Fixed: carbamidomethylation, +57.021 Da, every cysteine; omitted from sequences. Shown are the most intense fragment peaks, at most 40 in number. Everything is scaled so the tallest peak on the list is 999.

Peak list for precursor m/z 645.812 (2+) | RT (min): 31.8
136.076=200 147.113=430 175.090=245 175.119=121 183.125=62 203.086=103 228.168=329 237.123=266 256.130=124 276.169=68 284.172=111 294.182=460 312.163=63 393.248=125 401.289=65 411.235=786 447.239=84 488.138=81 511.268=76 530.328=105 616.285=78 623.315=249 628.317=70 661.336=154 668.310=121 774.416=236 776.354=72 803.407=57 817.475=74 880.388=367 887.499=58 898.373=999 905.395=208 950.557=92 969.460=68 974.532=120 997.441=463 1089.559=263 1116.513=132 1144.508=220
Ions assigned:
147.113  y1
294.182  y2
393.248  y3
668.310  y5
880.388  y7
183.125  b1
411.235  b3
623.315  b5
312.163  b5++
898.373  b7
997.441  b8
1144.508  b9
276.169  y2-H2O
1116.513  a9
Proposed peptide: (+26)-RIDPDCDVFK
How sure: 0.85
Other possibilities: something unlisted, 0.15
Monoisotopic mass: 1289.6074 Da; Explained intensity: 57%; Backbone bonds with an ion: 6 of 9; Source protein: Kazal-like domain-containing protein (A0A3Q2LLY5); Location: 34-43; Organism: Equus caballus; Neutral mass: 1289.609 Da

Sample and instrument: Source species: Equus caballus. Recorded for this sample: material: seminal plasma. enzyme=trypsin. Setup: Q Exactive HF, HCD.